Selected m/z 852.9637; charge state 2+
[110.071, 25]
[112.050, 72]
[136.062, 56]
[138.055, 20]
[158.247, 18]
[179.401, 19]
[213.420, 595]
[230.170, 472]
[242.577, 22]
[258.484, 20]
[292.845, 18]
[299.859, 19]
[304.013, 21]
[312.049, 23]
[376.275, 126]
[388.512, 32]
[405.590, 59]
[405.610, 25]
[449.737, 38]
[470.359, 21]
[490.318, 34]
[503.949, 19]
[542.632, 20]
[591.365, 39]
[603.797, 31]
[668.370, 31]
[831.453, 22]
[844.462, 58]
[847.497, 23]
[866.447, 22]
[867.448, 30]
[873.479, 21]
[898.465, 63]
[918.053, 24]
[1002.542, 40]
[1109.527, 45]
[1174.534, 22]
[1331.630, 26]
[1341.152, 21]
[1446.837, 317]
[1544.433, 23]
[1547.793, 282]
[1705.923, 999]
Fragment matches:
| m/z | ion |
|---|---|
| 376.275 | y(1) +K[TMT6plex] |
| 490.318 | y(2) +N |
| 591.365 | y(3) +T |
| 1002.542 | y(6) +YFT |
| 1446.837 | y(8) +SK[TMT6plex] |
| 866.447 | b(5) |
| 230.170 | intact tag |
Best match: [Acetyl]-TDSK[TMT6plex]YFTTNK[TMT6plex]
Est. probability: 0.99
Modifications: acetylation on the N-terminus, a TMT 6/10/11-plex tag on K4 and a TMT 6/10/11-plex tag on K10; Monoisotopic mass: 1703.9136 Da; Backbone bonds with an ion: 6 of 9; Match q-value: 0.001; From protein: AP-2 complex subunit beta (AP2B1, P63010); Location: 2-11; Taxon: Homo sapiens; Stretches of unproven order: T1-D2, S3-K4, F6-T7

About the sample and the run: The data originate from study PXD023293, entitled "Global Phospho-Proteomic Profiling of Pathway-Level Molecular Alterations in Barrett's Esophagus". The sample under study is from Homo sapiens. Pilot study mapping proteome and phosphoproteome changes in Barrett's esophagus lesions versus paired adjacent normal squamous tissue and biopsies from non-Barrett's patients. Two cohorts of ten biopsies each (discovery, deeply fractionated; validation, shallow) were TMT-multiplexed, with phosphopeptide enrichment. Conditions of this sample: material: esophageal biopsy; multiplexed: Barrett's esophagus, paired adjacent normal and non-Barrett's control biopsies. Digestion enzyme: trypsin. What were the spectra measured on? Q Exactive HF-X. Processing: isotope clusters collapsed and converted to charge 1; other peaks left as measured.